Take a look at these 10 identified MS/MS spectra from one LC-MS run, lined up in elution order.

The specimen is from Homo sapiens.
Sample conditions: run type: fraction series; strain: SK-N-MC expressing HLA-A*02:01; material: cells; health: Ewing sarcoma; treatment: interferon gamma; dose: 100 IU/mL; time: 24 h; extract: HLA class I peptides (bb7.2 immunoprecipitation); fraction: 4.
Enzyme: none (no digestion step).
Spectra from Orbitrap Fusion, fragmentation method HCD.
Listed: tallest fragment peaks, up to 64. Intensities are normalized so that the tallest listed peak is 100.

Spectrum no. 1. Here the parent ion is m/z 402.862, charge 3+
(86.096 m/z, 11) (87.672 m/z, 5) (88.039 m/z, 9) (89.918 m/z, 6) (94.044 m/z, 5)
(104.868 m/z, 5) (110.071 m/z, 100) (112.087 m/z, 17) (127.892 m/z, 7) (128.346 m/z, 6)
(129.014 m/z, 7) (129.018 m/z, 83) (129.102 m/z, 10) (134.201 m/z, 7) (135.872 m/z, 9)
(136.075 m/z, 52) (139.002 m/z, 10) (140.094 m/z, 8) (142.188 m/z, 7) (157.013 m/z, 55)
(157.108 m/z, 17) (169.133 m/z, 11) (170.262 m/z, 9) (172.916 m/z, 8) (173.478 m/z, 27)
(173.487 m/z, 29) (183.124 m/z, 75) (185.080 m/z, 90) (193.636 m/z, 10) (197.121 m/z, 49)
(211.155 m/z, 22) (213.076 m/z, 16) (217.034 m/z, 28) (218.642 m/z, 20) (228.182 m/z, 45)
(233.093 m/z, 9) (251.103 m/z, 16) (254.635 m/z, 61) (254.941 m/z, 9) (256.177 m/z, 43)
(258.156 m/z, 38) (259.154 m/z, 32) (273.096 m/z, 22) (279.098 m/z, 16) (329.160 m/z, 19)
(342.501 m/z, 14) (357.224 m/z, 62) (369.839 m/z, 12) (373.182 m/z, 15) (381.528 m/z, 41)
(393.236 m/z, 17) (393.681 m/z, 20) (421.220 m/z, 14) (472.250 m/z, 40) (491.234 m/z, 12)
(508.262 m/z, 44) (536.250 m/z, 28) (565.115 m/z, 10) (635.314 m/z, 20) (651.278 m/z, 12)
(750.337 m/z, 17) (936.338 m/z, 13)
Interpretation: RVHDYDM[Oxidation]RV [99%]
Explained peaks:
immonium H	110.071
y3-64	357.224
b4^2	254.635
immonium Y	136.075
b3^2	197.121
a2	228.182
b4	508.262
b2	256.177
prec-64^3	381.528
y4-64	472.250
y4	536.250
b6^2	393.681
y5-64	635.314
y6-64	750.337
immonium R-17	112.087
b3	393.236
y3	421.220
b4-17	491.234
immonium D	88.039

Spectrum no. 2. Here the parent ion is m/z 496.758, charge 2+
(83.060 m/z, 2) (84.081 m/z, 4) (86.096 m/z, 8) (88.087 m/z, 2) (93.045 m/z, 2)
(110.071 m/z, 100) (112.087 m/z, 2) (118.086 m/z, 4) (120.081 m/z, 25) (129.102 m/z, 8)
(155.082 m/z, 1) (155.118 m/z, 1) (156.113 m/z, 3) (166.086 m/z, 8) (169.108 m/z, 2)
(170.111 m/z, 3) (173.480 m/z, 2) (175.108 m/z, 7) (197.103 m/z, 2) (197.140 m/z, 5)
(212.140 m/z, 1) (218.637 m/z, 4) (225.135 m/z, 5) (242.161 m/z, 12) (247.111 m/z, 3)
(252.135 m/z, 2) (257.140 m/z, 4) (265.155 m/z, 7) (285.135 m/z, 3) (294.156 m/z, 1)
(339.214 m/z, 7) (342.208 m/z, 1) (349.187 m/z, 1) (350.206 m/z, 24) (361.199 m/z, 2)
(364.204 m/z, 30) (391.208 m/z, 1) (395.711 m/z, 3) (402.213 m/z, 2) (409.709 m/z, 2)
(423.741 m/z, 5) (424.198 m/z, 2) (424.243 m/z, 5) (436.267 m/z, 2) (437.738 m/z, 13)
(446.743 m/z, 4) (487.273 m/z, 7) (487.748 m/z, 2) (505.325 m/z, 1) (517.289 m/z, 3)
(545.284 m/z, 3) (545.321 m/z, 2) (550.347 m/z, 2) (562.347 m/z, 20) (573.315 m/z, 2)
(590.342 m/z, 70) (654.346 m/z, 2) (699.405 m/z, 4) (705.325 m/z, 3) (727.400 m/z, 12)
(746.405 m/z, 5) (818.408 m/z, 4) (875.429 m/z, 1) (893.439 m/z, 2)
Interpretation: VM[Oxidation]TKDNIGV [90%]
Explained peaks:
immonium L/I	86.096
y2	175.108
y7	746.405
immonium K-17	84.081
b7	818.408
y1	118.086
b6	705.325
b2	247.111
prec-18^2	487.748
y8	893.439
b7^2	409.709
b8	875.429

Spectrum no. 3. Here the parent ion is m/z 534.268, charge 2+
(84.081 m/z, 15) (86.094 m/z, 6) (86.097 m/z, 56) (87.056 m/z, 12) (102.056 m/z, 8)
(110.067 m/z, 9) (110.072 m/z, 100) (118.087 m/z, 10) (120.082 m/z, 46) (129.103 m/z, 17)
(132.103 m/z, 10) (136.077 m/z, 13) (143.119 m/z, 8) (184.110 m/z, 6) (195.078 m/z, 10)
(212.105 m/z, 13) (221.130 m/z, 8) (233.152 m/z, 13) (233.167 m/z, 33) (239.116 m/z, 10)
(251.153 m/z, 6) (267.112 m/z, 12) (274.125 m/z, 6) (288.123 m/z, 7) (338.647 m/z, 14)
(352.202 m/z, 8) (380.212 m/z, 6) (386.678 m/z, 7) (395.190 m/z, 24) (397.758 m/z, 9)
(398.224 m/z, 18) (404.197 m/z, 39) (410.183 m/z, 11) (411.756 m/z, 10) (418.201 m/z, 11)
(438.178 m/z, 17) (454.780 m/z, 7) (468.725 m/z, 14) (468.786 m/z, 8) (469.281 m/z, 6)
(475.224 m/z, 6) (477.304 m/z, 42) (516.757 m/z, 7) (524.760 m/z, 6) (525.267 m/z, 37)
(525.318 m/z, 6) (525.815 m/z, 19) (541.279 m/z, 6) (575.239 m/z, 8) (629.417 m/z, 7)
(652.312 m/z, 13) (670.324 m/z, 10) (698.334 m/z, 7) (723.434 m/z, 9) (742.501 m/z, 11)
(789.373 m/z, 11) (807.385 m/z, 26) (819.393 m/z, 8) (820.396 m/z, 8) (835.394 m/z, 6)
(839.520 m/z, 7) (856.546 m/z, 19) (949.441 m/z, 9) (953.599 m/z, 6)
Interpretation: FIHEGNHTL [99%]
Explained peaks:
immonium H	110.072
immonium L/I	86.097
immonium F	120.082
y7^2	404.197
prec-18^2	525.267
a2	233.167
y7	807.385
y7-18^2	395.190
b3	398.224
int(HEGN)	438.178
b8^2	468.725
y2	233.152
y6-18	652.312
int(HE)	267.112
immonium N	87.056
b7^2	418.201
y7-18	789.373
int(GNHT)	410.183
y1	132.103
y6	670.324
int(HT)	239.116
immonium E	102.056
y3-18	352.202
b6	698.334
b7	835.394
b3-18	380.212
y5	541.279
int(IH)	251.153
Further peaks fit a co-eluting peptide: NPNLRKNVL (2+), giving b2 212.105, y5 629.417, b6 723.434, y6 742.501, y7 856.546, y8 953.599

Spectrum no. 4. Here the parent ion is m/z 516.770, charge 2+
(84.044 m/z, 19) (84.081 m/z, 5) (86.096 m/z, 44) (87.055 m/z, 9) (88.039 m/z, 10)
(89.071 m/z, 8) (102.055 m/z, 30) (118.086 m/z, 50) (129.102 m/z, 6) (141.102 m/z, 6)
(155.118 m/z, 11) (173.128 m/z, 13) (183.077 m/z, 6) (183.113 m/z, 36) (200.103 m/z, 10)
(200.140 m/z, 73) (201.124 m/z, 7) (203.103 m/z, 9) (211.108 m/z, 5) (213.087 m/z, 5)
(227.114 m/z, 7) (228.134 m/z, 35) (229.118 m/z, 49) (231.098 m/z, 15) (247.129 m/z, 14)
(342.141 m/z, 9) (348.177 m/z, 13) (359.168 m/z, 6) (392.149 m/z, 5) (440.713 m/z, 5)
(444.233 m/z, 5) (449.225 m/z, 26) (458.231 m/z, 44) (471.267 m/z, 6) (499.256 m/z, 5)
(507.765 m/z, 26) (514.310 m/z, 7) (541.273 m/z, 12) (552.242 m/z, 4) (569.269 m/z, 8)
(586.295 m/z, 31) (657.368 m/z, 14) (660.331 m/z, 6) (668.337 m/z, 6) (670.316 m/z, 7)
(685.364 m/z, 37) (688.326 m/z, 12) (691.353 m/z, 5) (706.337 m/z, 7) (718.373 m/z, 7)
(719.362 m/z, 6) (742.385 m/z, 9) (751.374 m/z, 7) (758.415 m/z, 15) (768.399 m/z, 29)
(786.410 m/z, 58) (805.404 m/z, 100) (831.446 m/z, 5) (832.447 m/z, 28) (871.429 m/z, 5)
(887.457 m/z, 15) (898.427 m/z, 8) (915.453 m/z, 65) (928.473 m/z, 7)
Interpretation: NLSRDVTEV [99%]
Explained peaks:
y7	805.404
a2	200.140
b8	915.453
b7	786.410
y1	118.086
y2-18	229.118
b8^2	458.231
immonium L/I	86.096
b6	685.364
int(LS-18)	183.113
b2	228.134
b5	586.295
immonium E	102.055
b7-18	768.399
b8-18^2	449.225
prec-18^2	507.765
immonium E-18	84.044
a8	887.457
int(TE)	231.098
a7	758.415
y2	247.129
a6	657.368
y3	348.177
int(LS-28)	173.128
immonium D	88.039
int(TE-28)	203.103
a1	87.055
b8-17	898.427
b5-17	569.269
int(LS)	201.124
y6	718.373
int(SRD)	359.168
b6-17	668.337
b4	471.267
b2-17	211.108
int(TE-18)	213.087

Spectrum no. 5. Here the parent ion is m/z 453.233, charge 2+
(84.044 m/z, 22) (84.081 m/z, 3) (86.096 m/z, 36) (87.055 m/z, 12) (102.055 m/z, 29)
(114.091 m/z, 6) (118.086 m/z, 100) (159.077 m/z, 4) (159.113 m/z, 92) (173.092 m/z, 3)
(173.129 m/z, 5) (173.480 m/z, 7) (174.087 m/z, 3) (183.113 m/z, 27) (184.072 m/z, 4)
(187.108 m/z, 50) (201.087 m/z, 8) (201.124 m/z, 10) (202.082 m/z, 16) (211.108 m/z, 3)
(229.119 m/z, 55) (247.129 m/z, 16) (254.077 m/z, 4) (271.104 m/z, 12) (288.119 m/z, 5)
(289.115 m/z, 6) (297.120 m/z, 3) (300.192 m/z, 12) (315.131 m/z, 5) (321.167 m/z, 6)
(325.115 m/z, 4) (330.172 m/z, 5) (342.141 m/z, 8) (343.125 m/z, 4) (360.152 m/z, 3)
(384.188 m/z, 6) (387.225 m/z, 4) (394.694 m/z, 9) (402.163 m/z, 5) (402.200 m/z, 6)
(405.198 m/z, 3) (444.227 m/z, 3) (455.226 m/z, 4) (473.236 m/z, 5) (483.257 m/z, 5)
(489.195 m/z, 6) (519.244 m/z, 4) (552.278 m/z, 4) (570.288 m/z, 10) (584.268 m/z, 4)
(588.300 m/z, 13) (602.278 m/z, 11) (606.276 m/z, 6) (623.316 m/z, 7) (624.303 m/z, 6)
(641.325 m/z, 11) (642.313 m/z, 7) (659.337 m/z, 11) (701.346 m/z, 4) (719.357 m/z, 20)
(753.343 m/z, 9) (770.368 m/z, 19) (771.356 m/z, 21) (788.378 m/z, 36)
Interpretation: SVLSNSAEV [99%]
Explained peaks:
y1	118.086
a2	159.113
y2-18	229.119
b2	187.108
b8	788.378
immonium L/I	86.096
immonium E	102.055
int(LS-18)	183.113
immonium E-18	84.044
b8-17	771.356
y7	719.357
b8-18	770.368
y2	247.129
int(SN)	202.082
b6	588.300
int(SNS-18)	271.104
immonium N	87.055
b3	300.192
b7-18	641.325
b7	659.337
int(LS)	201.124
b6-18	570.288
int(AE)	201.087
b7-17	642.313
y6	606.276
int(SNS)	289.115
int(LSNS)	402.200
int(SAE)	288.119
int(NSAE)	402.163
b5-18	483.257
int(LS-28)	173.129
int(SN-18)	184.072
b4	387.225
int(SA)	159.077
y5	519.244
y7-18	701.346
int(SNSA)	360.152
prec-18^2	444.227
int(AE-28)	173.092
int(SN-28)	174.087
y4	405.198

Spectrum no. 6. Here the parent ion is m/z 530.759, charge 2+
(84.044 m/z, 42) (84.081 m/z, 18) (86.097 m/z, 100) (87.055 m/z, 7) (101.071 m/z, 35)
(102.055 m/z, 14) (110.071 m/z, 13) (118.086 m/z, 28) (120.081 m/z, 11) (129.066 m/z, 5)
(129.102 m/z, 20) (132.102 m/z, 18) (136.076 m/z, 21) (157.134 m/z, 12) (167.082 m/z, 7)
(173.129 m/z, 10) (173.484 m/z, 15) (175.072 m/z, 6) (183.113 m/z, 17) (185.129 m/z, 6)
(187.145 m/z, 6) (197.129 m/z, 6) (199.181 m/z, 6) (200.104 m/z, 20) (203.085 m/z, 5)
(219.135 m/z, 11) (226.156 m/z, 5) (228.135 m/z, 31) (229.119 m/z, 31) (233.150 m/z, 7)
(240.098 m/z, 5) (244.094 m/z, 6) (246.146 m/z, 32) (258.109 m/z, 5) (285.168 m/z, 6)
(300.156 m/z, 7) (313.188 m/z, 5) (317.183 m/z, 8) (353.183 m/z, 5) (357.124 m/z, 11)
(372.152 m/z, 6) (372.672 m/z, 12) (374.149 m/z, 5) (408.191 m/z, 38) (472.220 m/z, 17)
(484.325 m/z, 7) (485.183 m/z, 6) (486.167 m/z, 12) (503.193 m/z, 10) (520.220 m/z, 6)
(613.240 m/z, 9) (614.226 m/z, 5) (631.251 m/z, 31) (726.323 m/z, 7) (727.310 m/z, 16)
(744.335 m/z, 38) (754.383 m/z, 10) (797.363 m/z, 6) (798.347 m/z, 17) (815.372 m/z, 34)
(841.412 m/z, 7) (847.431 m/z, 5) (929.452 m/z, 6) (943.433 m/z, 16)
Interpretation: QMNEQLAQV [99%]
Explained peaks:
immonium L/I	86.097
immonium E-18	84.044
b6	744.335
a1	101.071
b7	815.372
y2	246.146
b5	631.251
y2-17	229.119
y2-18	228.135
y1	118.086
int(AQ)	200.104
b7-17	798.347
b6-17	727.310
b8	943.433
immonium E	102.055
int(LA-28)	157.134
b4-17	486.167
b3-17	357.124
b4	503.193
b5-18	613.240
y3	317.183
immonium N	87.055
b6-18	726.323
y3-17	300.156
int(NE)	244.094
int(LA)	185.129
b7-18	797.363
b4-18	485.183
int(NEQ)	372.152
int(EQ)	258.109
b3	374.149
int(QLA)	313.188
int(EQ-18)	240.098
b5-17	614.226

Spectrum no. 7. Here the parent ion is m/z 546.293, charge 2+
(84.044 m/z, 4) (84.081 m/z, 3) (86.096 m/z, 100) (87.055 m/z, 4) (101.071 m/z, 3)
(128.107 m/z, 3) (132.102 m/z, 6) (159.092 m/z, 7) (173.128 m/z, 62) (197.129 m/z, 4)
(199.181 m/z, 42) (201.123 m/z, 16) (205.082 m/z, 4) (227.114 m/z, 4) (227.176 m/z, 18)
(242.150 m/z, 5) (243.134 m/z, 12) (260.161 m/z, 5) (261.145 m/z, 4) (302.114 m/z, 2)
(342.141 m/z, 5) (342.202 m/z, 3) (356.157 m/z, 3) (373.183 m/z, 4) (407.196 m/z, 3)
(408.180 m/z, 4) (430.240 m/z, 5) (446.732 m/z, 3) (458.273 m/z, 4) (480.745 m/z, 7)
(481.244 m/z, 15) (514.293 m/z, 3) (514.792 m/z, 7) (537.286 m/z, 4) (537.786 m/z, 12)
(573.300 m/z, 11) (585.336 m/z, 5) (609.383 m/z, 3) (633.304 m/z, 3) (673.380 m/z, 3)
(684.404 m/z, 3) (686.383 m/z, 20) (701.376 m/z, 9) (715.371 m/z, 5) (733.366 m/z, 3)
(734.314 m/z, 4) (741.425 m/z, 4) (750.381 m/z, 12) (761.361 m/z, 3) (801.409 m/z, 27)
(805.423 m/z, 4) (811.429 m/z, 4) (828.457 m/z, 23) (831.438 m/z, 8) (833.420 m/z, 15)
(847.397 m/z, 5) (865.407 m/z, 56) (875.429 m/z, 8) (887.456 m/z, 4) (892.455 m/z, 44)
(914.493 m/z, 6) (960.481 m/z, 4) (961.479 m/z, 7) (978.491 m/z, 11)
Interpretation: LLDSRVM[Oxidation]EL [99%]
Explained peaks:
immonium L/I	86.096
y7	865.407
a2	199.181
y7-64	801.409
b2	227.176
y2-18	243.134
y6	750.381
y8	978.491
b7	831.438
b8^2	480.745
y8-64	914.493
y1	132.102
y7-18	847.397
b5	585.336
b8	960.481
immonium E-18	84.044
prec-18^2	537.286
y2	261.145
y3	408.180
prec-64^2	514.293
b6	684.404
b3	342.202
Further peaks fit a co-eluting peptide: SLSERIM[Oxidation]QL (2+), giving b2 201.123, y2 260.161, y3 407.196, b5 573.300, b6 686.383, y6 805.423, b7 833.420, y7 892.455, b8 961.479

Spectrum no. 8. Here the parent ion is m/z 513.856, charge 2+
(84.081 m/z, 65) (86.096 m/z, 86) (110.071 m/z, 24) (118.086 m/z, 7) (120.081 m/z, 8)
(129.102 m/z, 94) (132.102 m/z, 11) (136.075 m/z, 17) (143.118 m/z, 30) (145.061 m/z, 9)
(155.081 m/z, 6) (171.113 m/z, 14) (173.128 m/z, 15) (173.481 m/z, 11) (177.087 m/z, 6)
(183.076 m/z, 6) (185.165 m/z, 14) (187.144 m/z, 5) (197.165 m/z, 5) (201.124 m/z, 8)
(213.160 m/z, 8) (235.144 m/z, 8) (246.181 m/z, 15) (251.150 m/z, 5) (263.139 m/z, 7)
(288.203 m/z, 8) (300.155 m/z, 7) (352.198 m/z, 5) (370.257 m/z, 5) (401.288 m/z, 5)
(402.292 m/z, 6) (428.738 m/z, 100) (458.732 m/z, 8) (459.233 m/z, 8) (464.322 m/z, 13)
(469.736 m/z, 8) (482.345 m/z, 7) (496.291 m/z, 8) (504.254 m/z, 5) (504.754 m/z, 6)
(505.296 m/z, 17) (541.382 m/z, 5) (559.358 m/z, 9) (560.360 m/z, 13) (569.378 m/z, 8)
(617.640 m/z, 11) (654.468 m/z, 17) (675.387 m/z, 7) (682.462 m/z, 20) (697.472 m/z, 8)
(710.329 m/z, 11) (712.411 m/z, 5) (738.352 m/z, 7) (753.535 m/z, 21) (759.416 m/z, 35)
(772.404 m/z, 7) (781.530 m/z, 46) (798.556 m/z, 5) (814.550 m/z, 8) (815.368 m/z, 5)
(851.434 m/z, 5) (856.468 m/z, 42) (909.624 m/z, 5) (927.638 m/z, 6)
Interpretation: VLLRSLVKV [99%]
Explained peaks:
immonium L/I	86.096
immonium K-17	84.081
b7	781.530
a7	753.535
b6	682.462
a6	654.468
y2	246.181
a2	185.165
y8^2	464.322
b2	213.160
b5	569.378
y7	814.550
y1	118.086
b4	482.345
y8	927.638
a5	541.382
b8	909.624

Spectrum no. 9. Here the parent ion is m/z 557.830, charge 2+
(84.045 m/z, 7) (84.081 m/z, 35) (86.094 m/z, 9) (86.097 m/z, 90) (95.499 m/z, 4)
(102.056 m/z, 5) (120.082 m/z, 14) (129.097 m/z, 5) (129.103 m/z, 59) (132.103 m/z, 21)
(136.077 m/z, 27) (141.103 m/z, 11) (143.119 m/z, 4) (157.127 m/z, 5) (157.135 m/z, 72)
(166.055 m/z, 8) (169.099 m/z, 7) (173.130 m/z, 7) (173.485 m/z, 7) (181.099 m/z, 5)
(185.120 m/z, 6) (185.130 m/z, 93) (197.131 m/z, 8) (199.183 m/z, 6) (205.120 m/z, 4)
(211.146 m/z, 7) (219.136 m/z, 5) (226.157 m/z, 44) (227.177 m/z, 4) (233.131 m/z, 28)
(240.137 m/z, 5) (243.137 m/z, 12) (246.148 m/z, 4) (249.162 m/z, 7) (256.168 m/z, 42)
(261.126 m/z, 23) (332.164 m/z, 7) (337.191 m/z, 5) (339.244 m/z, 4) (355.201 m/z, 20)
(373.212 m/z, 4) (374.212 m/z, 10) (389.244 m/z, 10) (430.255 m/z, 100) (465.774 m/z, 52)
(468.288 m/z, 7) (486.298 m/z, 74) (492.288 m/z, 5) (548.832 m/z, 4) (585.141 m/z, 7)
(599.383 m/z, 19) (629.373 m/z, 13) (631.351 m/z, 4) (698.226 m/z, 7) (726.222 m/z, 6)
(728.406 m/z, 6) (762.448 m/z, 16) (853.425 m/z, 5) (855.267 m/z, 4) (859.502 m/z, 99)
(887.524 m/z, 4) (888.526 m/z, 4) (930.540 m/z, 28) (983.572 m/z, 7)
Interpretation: ALAPYLPKEI [99%]
Explained peaks:
y7^2	430.255
y7	859.502
b2	185.130
immonium L/I	86.097
y4	486.298
a2	157.135
y8^2	465.774
int(PK)	226.157
b3	256.168
immonium K-17	84.081
int(PY-28)	233.131
y8	930.540
immonium Y	136.077
int(PY)	261.126
y1	132.103
int(PKE)	355.201
y5	599.383
y6	762.448
b6	629.373
y2-18	243.137
int(AP-28)	141.103
y3	389.244
int(PYL)	374.212
int(LP)	211.146
int(AP)	169.099
int(APY)	332.164
immonium E-18	84.045
b9	983.572
y4-18	468.288
int(PYLPKE)	728.406
int(PKE-18)	337.191
immonium E	102.056
b9^2	492.288
prec-18^2	548.832
int(LPK)	339.244
y6-17^2	373.212

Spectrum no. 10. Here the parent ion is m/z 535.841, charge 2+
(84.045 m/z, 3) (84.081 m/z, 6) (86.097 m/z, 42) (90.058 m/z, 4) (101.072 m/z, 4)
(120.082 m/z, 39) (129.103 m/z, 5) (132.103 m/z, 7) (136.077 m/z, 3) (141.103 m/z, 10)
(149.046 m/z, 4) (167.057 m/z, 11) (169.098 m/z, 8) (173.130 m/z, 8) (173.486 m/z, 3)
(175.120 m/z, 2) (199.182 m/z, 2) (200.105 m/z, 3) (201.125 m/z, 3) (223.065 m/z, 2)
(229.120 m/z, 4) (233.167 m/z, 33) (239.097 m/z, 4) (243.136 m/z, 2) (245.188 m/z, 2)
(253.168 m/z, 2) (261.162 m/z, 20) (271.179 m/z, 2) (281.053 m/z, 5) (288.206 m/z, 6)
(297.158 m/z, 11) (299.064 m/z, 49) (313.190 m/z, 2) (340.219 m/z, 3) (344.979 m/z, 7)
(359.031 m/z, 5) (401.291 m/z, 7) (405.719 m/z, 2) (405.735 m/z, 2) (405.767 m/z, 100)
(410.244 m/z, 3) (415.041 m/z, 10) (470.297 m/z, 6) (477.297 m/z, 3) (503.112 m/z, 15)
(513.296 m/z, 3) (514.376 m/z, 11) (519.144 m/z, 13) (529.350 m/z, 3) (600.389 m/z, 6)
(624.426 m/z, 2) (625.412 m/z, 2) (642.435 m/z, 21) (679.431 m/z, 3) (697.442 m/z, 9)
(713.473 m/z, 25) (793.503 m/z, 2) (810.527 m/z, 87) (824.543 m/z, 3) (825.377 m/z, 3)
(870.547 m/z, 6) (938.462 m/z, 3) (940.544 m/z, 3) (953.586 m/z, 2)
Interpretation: FLPAQLLRL [99%]
Explained peaks:
y7^2	405.767
y7	810.527
immonium L/I	86.097
immonium F	120.082
a2	233.167
y6	713.473
y5	642.435
b2	261.162
int(PAQ)	297.158
y4	514.376
int(PA-28)	141.103
int(PA)	169.098
y3	401.291
y1	132.103
y2	288.206
b8^2	470.297
immonium Q	101.072
int(LPAQ)	410.244
immonium Q-17	84.045
int(AQ)	200.105
int(PAQLLR)	679.431
y2-17	271.179
int(AQL)	313.190
y5-17	625.412
y7-17	793.503